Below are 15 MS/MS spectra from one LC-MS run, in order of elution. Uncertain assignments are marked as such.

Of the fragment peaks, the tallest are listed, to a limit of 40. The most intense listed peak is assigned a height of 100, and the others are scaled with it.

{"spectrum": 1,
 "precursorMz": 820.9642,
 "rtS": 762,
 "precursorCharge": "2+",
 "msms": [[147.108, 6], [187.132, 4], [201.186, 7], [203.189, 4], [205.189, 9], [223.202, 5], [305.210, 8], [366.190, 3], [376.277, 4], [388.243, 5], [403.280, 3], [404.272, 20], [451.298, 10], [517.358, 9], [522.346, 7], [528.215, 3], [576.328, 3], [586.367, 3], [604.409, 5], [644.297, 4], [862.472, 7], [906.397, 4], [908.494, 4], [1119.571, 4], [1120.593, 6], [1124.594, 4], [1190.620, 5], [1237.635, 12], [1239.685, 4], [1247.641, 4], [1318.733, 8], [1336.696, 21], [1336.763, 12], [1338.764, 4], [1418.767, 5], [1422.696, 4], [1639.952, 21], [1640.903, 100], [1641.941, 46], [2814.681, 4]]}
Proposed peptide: [iTRAQ8plex]-VLSEEEQAK[iTRAQ8plex]
Probability: 90%
Runners-up: -
Annotated peaks: 522.35 is y2; 908.49 is y5; 1124.59 is y7; 1237.64 is y8; 404.27 is b1; 517.36 is b2; 604.41 is b3; 862.47 is b5; 1119.57 is b7; 1190.62 is b8; 376.28 is a1; 1640.90 is p; 305.21 is whole tag

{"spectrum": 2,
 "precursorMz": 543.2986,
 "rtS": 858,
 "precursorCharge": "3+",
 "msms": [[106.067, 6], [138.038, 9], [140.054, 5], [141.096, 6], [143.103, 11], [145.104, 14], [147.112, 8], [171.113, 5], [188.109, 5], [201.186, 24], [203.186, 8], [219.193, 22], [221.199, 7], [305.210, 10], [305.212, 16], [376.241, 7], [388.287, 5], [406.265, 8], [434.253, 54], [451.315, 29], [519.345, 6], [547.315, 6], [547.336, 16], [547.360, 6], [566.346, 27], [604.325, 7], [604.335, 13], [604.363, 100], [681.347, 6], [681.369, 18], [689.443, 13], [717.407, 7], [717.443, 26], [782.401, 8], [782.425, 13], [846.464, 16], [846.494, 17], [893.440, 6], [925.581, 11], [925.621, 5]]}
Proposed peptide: [iTRAQ8plex]-ELGLETDDK[iTRAQ8plex]
Probability: 99%
Runners-up: -
Annotated peaks: 451.32 is y1; 566.35 is y2; 681.37 is y3; 782.43 is y4; 434.25 is b1; 547.34 is b2; 604.36 is b3; 717.44 is b4; 846.49 is b5; 893.44 is y5-H2O; 406.27 is a1; 519.35 is a2; 171.11 is LG internal; 305.21 is whole tag

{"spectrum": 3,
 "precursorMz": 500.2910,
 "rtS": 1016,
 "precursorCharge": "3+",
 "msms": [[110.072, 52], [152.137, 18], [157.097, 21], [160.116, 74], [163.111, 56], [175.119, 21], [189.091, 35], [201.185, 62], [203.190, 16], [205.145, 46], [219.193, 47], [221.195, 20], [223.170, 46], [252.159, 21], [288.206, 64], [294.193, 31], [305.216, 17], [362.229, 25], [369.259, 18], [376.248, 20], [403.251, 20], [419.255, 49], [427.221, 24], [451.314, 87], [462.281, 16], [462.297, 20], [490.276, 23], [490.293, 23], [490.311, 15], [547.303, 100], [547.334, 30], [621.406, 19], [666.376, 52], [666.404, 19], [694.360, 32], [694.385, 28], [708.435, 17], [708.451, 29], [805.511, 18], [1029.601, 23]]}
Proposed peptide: [iTRAQ8plex]-GGAGFPSGLK[iTRAQ8plex]
Probability: 99%
Runners-up: -
Annotated peaks: 451.31 is y1; 708.45 is y4; 805.51 is y5; 403.25 is y5++; 362.23 is b1; 419.26 is b2; 490.29 is b3; 547.30 is b4; 694.39 is b5; 462.30 is a3

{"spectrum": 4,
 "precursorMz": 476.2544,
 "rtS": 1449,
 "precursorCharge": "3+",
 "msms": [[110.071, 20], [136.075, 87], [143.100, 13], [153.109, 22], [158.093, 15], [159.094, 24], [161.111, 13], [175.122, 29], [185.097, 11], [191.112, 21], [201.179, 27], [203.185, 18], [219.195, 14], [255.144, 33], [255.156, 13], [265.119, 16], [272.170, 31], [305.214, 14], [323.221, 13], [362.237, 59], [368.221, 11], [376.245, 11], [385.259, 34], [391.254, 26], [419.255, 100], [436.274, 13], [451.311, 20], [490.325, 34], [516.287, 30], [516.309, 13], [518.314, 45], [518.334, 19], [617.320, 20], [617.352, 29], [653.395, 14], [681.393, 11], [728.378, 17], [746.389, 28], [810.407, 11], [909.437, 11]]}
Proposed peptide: [iTRAQ8plex]-GGVYETMLPR
Probability: 99%
Runners-up: -
Annotated peaks: 175.12 is y1; 272.17 is y2; 385.26 is y3; 516.29 is y4; 617.35 is y5; 746.39 is y6; 909.44 is y7; 362.24 is b1; 419.26 is b2; 518.31 is b3; 681.39 is b4; 158.09 is y1-NH3; 255.14 is y2-NH3; 728.38 is y6-H2O; 391.25 is a2; 490.33 is a3; 653.40 is a4; 136.08 is imm. Y; 305.21 is whole tag

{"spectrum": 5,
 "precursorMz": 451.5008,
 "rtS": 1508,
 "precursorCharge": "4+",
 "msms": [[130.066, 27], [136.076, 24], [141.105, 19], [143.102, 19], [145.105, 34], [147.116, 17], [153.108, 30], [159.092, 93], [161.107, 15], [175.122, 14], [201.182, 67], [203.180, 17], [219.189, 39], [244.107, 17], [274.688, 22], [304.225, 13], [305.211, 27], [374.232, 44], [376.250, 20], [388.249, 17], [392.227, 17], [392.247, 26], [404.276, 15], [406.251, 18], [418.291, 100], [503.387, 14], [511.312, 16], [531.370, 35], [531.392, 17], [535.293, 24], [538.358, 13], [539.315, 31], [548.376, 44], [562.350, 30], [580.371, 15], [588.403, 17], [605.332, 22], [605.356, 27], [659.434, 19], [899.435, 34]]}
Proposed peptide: [iTRAQ8plex]-SFSTDGWVAPK[iTRAQ8plex]
Probability: 90%
Runners-up: -
Annotated peaks: 548.38 is y2; 274.69 is y2++; 392.25 is b1; 539.32 is b2; 899.44 is b6; 511.31 is a2; 159.09 is imm. W

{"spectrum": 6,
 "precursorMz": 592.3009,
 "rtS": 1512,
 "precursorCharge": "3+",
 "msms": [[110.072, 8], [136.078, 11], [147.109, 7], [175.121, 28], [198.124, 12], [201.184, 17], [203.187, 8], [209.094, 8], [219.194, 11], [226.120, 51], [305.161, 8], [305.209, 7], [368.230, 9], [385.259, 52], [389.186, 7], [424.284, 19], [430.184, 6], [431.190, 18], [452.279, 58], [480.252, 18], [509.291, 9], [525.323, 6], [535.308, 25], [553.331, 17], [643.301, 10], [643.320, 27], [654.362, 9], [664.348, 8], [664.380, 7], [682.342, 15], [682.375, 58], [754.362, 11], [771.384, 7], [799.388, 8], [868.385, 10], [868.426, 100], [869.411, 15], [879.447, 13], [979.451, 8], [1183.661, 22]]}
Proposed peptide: [iTRAQ8plex]-FTEPQPQYSAFR
Probability: 99%
Runners-up: -
Annotated peaks: 175.12 is y1; 480.25 is y4; 643.32 is y5; 771.38 is y6; 868.43 is y7; 452.28 is b1; 553.33 is b2; 682.38 is b3; 305.16 is y2-NH3; 754.36 is y6-NH3; 979.45 is y8-NH3; 535.31 is b2-H2O; 664.35 is b3-H2O; 424.28 is a1; 198.12 is PQ-CO internal; 226.12 is PQ internal; 389.19 is PQY internal; 136.08 is imm. Y

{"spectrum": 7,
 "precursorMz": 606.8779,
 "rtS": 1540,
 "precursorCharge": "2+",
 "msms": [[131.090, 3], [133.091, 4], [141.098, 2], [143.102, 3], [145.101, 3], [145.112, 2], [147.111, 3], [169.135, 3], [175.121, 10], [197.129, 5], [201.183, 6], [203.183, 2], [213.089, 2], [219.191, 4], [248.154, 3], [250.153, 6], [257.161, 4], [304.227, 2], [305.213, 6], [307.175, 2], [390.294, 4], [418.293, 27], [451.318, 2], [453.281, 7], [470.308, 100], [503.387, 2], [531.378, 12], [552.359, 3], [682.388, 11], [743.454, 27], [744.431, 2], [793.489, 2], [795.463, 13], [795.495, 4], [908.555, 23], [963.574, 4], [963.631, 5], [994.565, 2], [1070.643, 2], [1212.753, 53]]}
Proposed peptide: [iTRAQ8plex]-ILPDPVVR
Probability: 95%
Runners-up: -
Annotated peaks: 175.12 is y1; 470.31 is y4; 682.39 is y6; 795.46 is y7; 418.29 is b1; 531.38 is b2; 743.45 is b4; 257.16 is y2-NH3; 453.28 is y4-NH3; 390.29 is a1; 503.39 is a2; 1212.75 is p; 197.13 is PV internal; 305.21 is whole tag

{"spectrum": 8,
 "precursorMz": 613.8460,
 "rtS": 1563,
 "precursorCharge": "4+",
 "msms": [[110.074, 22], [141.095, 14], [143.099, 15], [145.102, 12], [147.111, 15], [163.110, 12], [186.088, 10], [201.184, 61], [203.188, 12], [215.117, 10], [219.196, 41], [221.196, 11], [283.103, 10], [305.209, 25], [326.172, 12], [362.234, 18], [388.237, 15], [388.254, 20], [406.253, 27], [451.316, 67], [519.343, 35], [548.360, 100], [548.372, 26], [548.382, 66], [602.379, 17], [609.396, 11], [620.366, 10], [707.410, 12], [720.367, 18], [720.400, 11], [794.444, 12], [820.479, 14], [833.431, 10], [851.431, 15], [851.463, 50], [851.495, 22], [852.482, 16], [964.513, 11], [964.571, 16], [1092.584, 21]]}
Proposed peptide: [iTRAQ8plex]-TITSSGIQLTEGQGNLPK[iTRAQ8plex]
Probability: 99%
Runners-up: -
Annotated peaks: 451.32 is y1; 548.37 is y2; 388.25 is y4++; 406.25 is b1; 519.34 is b2; 707.41 is b4; 794.44 is b5; 851.46 is b6; 964.57 is b7; 602.38 is b3-H2O; 305.21 is whole tag

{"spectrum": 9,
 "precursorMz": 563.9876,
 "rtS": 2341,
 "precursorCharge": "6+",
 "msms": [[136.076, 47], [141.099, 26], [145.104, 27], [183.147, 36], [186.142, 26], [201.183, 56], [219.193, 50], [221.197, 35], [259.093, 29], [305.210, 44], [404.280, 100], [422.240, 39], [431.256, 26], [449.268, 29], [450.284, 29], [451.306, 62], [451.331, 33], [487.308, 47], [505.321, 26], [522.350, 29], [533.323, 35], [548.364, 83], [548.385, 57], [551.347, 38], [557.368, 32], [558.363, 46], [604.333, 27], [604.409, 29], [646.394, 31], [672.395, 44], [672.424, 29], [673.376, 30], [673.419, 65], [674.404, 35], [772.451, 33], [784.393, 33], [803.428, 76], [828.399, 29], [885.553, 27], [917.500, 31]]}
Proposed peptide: [iTRAQ8plex]-VTVSPLELEDANEPPLNIYK[iTRAQ8plex]PK[iTRAQ8plex]
Probability: 60%
Runners-up: another sequence or form - 40%
Annotated peaks: 548.36 is y2; 404.28 is b1; 505.32 is b2; 604.41 is b3; 673.42 is b4-H2O; 422.24 is PPLN internal; 136.08 is imm. Y; 305.21 is whole tag

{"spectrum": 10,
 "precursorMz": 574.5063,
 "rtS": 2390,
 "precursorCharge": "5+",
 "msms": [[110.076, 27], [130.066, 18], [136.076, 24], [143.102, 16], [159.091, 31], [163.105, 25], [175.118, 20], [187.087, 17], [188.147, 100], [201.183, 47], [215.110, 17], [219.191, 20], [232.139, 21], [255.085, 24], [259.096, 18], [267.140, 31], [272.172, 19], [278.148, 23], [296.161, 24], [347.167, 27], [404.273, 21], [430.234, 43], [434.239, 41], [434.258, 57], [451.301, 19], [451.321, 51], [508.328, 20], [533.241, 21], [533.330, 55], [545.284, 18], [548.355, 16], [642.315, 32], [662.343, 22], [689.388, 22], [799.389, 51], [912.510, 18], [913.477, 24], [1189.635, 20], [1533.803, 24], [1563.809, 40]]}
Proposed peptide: [iTRAQ8plex]-EVVGFEGALVWDTSK[iTRAQ8plex]PDGTPR
Probability: 90%
Runners-up: -
Annotated peaks: 175.12 is y1; 272.17 is y2; 430.23 is y4; 642.32 is y6; 1563.81 is y11; 434.26 is b1; 533.33 is b2; 159.09 is imm. W

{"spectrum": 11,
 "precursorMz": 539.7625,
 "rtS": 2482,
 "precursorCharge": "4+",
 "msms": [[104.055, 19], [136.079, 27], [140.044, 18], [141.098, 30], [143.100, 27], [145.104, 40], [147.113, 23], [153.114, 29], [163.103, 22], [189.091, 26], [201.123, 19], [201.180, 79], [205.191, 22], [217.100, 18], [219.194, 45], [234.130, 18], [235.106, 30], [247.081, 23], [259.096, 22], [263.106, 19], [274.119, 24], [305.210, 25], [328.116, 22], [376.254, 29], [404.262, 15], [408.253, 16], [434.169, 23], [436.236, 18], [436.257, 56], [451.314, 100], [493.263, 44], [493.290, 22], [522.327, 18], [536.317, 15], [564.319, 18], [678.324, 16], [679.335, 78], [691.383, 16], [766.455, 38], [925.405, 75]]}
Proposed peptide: [iTRAQ8plex]-MGADMDFGNFDLSK[iTRAQ8plex]
Probability: 90%
Runners-up: -
Annotated peaks: 451.31 is y1; 766.46 is y4; 436.26 is b1; 564.32 is b3; 679.34 is b4; 925.41 is b6; 408.25 is a1; 536.32 is a3; 104.06 is imm. M; 305.21 is whole tag

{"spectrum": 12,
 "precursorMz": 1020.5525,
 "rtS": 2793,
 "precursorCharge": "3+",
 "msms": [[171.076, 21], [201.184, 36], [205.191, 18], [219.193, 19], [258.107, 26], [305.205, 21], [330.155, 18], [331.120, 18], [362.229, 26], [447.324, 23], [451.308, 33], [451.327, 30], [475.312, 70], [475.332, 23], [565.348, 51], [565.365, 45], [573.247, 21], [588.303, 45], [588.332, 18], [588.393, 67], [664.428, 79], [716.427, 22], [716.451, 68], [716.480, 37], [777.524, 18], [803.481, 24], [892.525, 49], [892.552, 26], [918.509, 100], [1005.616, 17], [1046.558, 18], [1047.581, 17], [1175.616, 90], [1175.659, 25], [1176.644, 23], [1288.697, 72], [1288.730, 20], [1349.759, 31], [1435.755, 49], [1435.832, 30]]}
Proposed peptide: [iTRAQ8plex]-GLLQSDQELFSTSGADTIDIVNK[iTRAQ8plex]
Probability: 99%
Runners-up: -
Annotated peaks: 451.33 is y1; 565.37 is y2; 664.43 is y3; 777.52 is y4; 892.55 is y5; 1005.62 is y6; 1349.76 is y10; 362.23 is b1; 475.31 is b2; 588.39 is b3; 716.45 is b4; 803.48 is b5; 918.51 is b6; 1046.56 is b7; 1175.62 is b8; 1288.70 is b9; 1435.76 is b10; 447.32 is a2; 258.11 is QE internal; 331.12 is QSD internal

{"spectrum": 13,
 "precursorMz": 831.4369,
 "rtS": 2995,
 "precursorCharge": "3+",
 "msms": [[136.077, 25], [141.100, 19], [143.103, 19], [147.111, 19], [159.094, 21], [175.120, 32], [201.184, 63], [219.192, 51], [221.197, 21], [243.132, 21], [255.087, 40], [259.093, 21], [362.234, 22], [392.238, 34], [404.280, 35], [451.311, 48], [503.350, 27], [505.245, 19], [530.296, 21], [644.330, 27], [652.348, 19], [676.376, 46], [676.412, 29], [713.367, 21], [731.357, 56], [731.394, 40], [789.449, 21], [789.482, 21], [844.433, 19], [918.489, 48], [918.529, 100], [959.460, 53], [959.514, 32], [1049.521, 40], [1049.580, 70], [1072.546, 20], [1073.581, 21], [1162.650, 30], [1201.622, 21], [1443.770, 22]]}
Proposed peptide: [iTRAQ8plex]-SIGNLEMLEELDISNNQIR
Probability: 99%
Runners-up: -
Annotated peaks: 175.12 is y1; 530.30 is y4; 731.39 is y6; 959.51 is y8; 1201.62 is y10; 1443.77 is y12; 644.33 is y16+++; 392.24 is b1; 789.48 is b5; 918.53 is b6; 1049.58 is b7; 1162.65 is b8; 713.37 is y6-H2O

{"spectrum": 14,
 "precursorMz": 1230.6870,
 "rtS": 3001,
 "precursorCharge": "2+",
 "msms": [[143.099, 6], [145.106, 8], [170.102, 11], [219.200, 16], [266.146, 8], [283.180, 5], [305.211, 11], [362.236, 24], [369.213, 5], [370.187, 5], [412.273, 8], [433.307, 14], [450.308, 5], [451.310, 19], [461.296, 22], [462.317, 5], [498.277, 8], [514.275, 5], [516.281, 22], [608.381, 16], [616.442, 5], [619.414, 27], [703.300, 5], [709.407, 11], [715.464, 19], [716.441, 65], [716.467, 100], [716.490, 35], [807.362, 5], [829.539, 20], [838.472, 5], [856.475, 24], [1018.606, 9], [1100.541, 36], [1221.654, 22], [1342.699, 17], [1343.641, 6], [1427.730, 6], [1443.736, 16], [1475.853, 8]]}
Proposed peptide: [iTRAQ8plex]-GVFTFEDEITSTLPPAK[iTRAQ8plex]
Probability: 99%
Runners-up: -
Annotated peaks: 451.31 is y1; 619.41 is y3; 716.47 is y4; 829.54 is y5; 1475.85 is y11; 362.24 is b1; 461.30 is b2; 608.38 is b3; 709.41 is b4; 856.48 is b5; 1100.54 is b7; 1342.70 is b9; 1443.74 is b10; 838.47 is b5-H2O; 433.31 is a2; 1221.65 is p-H2O++

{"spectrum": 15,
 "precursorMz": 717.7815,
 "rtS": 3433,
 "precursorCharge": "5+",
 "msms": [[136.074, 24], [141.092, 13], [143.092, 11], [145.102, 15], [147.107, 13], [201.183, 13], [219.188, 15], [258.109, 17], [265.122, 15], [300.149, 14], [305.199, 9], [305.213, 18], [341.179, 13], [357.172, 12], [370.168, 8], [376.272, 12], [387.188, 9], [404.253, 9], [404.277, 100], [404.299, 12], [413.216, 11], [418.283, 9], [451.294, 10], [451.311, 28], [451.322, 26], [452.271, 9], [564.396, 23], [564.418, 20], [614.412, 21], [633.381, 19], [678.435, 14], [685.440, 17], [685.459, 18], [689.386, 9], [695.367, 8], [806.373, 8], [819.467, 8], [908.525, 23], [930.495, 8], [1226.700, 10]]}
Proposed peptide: [iTRAQ8plex]-VPIAMNVNTIDDALSAEVAADVYETNIK[iTRAQ8plex]
Probability: 90%
Runners-up: -
Annotated peaks: 451.31 is y1; 564.40 is y2; 678.44 is y3; 908.53 is y5; 404.28 is b1; 614.41 is b3; 357.17 is VAAD internal; 413.22 is PIAM internal; 136.07 is imm. Y

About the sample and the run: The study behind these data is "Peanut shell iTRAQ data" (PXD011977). Material from Arachis hypogaea was analysed. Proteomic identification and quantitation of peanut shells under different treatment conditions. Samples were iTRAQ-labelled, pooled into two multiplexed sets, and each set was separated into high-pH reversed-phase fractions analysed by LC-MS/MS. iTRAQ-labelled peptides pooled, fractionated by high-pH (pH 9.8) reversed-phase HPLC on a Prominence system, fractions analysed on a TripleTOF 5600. The sample: run type: fraction series; material: shell; extract: high-pH reversed-phase peptide fraction; itraq channels: mixed treatment conditions. The proteins had been digested by trypsin. For these measurements the instrument was TripleTOF 5600.